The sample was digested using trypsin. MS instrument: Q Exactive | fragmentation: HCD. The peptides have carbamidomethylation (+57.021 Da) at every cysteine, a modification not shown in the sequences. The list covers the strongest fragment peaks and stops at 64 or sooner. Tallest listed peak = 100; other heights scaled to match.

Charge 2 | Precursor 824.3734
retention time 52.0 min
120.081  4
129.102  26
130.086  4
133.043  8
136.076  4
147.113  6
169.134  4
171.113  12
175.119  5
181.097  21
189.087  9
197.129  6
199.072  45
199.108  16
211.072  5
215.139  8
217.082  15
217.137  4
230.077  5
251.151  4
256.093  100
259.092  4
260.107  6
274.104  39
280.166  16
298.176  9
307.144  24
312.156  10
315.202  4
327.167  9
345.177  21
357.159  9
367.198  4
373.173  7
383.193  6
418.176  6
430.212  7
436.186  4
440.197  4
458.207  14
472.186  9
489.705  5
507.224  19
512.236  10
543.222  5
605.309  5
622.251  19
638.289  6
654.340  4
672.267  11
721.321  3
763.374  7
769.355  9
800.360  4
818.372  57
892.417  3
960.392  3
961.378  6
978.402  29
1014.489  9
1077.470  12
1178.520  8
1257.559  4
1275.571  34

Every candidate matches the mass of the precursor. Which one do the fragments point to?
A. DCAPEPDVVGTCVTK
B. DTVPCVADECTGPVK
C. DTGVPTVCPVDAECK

(C)

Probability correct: 0.99
Peak identities: 147.113 [y1] | 307.144 [y2] | 436.186 [y3] | 507.224 [y4] | 622.251 [y5] | 721.321 [y6] | 818.372 [y7] | 978.402 [y8] | 489.705 [y8^2+] | 1077.470 [y9] | 1178.520 [y10] | 1275.571 [y11] | 638.289 [y11^2+] | 217.082 [b2] | 274.104 [b3] | 373.173 [b4] | 129.102 [y1-H2O] | 130.086 [y1-NH3] | 418.176 [y3-H2O] | 800.360 [y7-H2O] | 960.392 [y8-H2O] | 961.378 [y8-NH3] | 1257.559 [y11-H2O] | 199.072 [b2-H2O] | 256.093 [b3-H2O] | 189.087 [a2] | 345.177 [a4] | 169.134 [internal-VP-CO] | 171.113 [internal-PT-CO] | 181.097 [internal-PT-H2O] | 197.129 [internal-VP] | 199.108 [internal-PT] | 260.107 [internal-VC] | 280.166 [internal-VPT-H2O] | 298.176 [internal-VPT] | 312.156 [internal-PVD] | 357.159 [internal-VCP] | 383.193 [internal-PVDA] | 458.207 [internal-PTVC] | 472.186 [internal-CPVD] | 512.236 [internal-PVDAE] | 672.267 [internal-PVDAEC] | 133.043 [C(cam) immonium]